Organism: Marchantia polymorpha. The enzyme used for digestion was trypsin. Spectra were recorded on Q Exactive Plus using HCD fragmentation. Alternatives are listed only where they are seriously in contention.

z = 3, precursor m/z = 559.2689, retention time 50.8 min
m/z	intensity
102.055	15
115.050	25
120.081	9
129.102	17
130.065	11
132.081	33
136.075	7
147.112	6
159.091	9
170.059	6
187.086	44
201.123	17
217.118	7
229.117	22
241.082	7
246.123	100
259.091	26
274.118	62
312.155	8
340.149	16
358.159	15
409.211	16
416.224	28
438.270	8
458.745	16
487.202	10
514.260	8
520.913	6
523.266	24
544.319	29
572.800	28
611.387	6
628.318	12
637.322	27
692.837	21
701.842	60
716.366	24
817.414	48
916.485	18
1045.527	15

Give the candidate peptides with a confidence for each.
1. SWEEVEVTGDKPSGR: 0.99

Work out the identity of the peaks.
mz,ion
102.055,Imm-E
159.091,Imm-W
201.123,int(VT)
229.117,int(EV)
241.082,int(EE-H2O)
246.123,a2
259.091,int(EE)
274.118,b2
340.149,int(EEV-H2O)
358.159,int(EEV)
409.211,y8^2
416.224,y4
458.745,y9^2
487.202,int(EEVE)
514.260,y10-H2O^2
523.266,y10^2
544.319,y5
572.800,y11^2
628.318,y12-H2O^2
637.322,y12^2
692.837,y13-H2O^2
701.842,y13^2
716.366,y7
817.414,y8
916.485,y9
1045.527,y10